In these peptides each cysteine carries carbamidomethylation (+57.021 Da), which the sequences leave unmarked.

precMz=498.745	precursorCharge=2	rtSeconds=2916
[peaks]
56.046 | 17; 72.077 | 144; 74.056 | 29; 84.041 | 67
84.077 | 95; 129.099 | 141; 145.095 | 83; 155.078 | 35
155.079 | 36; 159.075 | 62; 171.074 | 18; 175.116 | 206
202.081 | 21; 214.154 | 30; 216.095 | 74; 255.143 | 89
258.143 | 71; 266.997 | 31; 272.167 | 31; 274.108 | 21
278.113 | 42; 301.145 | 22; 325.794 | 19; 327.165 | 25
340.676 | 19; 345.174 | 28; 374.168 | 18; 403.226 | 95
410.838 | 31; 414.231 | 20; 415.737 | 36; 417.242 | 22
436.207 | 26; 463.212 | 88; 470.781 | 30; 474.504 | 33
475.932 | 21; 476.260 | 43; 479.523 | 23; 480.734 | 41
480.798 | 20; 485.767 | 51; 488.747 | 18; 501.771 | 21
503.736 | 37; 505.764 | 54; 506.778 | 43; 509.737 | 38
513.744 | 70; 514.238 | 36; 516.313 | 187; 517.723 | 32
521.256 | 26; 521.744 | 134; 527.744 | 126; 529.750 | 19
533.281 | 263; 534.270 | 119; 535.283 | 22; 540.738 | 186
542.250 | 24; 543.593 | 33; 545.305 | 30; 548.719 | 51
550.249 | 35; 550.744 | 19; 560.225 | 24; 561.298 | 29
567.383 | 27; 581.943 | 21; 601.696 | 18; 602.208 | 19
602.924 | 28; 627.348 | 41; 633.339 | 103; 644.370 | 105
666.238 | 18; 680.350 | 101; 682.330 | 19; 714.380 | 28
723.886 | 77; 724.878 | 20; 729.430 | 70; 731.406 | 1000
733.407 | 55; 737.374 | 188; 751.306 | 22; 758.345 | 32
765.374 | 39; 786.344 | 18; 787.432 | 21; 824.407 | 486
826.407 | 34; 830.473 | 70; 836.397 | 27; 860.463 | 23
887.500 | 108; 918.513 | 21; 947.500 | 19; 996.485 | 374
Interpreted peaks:
175.116	y1
272.167	y2
476.260	y4
533.281	y5
680.350	y6
340.676	y6 2+
737.374	y7
824.407	y8
255.143	y2-NH3
155.079	b2-H2O
145.095	a2
996.485	p
Shortlist:
1. ATSGFGGFPR | 99%
Mods: none
Chemical formula: C45H65N13O13
Theoretical neutral mass: 995.4825 Da
Share of listed intensity explained: 28%
Cleavages seen: 7 of 9
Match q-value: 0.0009
Protein's organism: Cuniculiplasma divulgatum
Measured neutral mass: 995.475 Da
Residues whose order the peaks leave open: A1-T2, G7-F8

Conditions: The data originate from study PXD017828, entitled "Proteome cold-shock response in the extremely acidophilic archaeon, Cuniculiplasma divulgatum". Sampled organism(s): Cuniculiplasma divulgatum. The sample: strain: S5 (JCM 30642T); material: cells; medium: modified DSMZ medium 88. Digest: trypsin.